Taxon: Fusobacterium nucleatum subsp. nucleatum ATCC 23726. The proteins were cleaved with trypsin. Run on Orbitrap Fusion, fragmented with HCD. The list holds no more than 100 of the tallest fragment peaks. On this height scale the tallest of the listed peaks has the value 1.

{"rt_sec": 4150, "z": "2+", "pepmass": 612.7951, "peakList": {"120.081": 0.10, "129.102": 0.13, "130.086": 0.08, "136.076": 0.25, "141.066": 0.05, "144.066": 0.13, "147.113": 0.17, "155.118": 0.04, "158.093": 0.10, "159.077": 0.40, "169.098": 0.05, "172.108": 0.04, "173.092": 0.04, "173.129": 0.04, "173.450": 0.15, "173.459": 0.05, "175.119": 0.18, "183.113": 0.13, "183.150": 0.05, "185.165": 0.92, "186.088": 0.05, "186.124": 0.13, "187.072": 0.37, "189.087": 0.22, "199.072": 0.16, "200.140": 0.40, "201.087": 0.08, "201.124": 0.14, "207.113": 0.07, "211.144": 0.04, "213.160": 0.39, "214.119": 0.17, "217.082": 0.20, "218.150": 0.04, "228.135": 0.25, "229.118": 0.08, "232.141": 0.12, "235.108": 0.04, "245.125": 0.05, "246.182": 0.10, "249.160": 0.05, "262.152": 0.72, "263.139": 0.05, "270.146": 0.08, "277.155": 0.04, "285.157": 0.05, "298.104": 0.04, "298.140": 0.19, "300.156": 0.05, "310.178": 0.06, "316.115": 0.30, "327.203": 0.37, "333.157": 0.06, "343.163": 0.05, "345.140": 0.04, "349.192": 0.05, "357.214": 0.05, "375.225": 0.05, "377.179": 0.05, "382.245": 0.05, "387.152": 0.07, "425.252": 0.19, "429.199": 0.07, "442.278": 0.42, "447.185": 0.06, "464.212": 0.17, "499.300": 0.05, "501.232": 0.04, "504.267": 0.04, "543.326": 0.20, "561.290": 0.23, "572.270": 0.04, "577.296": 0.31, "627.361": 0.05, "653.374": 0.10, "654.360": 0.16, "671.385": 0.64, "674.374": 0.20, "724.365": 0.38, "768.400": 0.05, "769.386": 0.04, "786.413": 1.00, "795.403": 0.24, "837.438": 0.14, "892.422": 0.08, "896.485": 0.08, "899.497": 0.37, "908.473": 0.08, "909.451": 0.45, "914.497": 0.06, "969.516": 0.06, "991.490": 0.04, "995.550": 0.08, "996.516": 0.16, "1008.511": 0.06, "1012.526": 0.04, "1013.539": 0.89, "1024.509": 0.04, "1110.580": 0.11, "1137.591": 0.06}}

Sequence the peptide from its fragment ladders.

A precursor at m/z 612.7951 with charge 2+ means a neutral mass of 1223.576 Da.

y ions: C-terminus first, starting mass water plus a proton (19.018):
y1 175.119: +156.101 = R
y2 262.152: +87.033 = S
y3 377.179: +115.027 = D
y4 464.212: +87.033 = S
y5 577.296: +113.084 = L/I
y6 724.365: +147.069 = F
y7 795.403: +71.038 = A
y8 909.451: +114.048 = N
y9 1008.511: +99.060 = V
Delta (MH+ - last y): 216.07 = a gap that may be D + T, or E + S (this step gives no order)

The b series goes from the N-terminus, and its starting value is a proton (1.007):
b2 217.082: +216.075 = a gap that may be D + T, or E + S (this step gives no order)
b? 501.232: +284.150 = a gap that may be Q + R (this step gives no order)

Sequence with mass gaps: (216.075 Da)VNAFLSDSR. I and L are not distinguished.

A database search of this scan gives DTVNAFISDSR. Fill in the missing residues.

DT accounts for the 216.075 gap (calc. 216.075).
Total: 1223.578 Da calculated, 1223.576 Da from the precursor.

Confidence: 99%
Identified fragments: 262.152 is y2, 909.451 is y8, 724.365 is y6, 577.296 is y5, 795.403 is y7, 189.087 is a2, 217.082 is b2, 298.140 is b3-H2O, 175.119 is y1, 464.212 is y4, 199.072 is b2-H2O, 120.081 is imm F, 158.093 is y1-NH3, 892.422 is y8-NH3, 333.157 is internal NAF, 1008.511 is y9, 447.185 is y4-NH3, 285.157 is internal VNA, 245.125 is y2-NH3, 377.179 is y3, 991.490 is y9-NH3, 501.232 is b5
Another precursor seems to contribute: DAEAYLGEEVK/2 at m/z 612.29, with 147.113 is y1, 187.072 is b2, 246.182 is y2, 316.115 is b3, 375.225 is y3, 387.152 is b4, 504.267 is y4, 561.290 is y5, 674.374 is y6, 837.438 is y7, 908.473 is y8